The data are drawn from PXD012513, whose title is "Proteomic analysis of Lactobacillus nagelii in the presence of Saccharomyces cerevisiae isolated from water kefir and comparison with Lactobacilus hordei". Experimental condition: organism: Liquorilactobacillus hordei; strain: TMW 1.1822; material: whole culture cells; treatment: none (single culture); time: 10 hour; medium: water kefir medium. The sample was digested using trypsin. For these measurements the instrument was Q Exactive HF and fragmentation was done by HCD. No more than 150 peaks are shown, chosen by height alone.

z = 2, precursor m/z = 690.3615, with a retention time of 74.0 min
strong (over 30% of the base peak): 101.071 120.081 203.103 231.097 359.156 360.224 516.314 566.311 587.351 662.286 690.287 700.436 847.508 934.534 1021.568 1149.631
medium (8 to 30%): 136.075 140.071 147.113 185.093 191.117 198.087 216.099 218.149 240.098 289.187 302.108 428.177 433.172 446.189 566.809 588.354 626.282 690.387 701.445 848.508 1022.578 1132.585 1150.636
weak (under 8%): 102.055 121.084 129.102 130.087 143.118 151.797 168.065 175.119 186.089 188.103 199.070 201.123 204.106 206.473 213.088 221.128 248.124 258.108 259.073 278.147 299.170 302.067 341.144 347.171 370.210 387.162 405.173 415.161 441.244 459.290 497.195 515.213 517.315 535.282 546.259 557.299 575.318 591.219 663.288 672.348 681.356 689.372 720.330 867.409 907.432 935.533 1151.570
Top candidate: TEQSSFLAGVAAAK
Est. probability: 99%
Modifications: none
Chemical formula: C60H98N16O21
Monoisotopic mass: 1378.7092 Da
Precursor mass error: -0.6 ppm
Intensity explained: 77%
Bond coverage: 12 of 13
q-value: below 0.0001
Protein: BMP family ABC transporter substrate-binding protein (BSQ49_11380, A0A3Q8CY96)
Protein positions: 143-156
Species: Liquorilactobacillus hordei
Annotated peaks: immonium Q 101.07 | immonium E 102.06 | immonium F 120.08 | immonium F iso1 121.08 | y1-H2O 129.10 | y1-NH3 130.09 | y1 147.11 | int QS-CO 188.10 | int QS-H2O 198.09 | y2-NH3 201.12 | a2 203.10 | a2 iso1 204.11 | b2-H2O 213.09 | int QS 216.10 | y2 218.15 | b2 231.10 | int EQ-H2O 240.10 | int EQ 258.11 | y3 289.19 | int AGVA 299.17 | b3-H2O 341.14 | b3 359.16 | y4 360.22 | b4-H2O 428.18 | b4 446.19 | y5 459.29 | b5-H2O 515.21 | y6 516.31 | y6 iso1 517.32 | y12-H2O(2+) 566.31 | y12-H2O(2+) iso1 566.81 | y12(2+) 575.32 | y7 587.35 | y7 iso1 588.35 | parent-H2O(2+) 681.36 | y8 700.44 | y8 iso1 701.45 | y9 847.51 | y9 iso1 848.51 | y10 934.53 | y10 iso1 935.53 | y11 1021.57 | y11 iso1 1022.58 | y12 1149.63 | y12 iso1 1150.64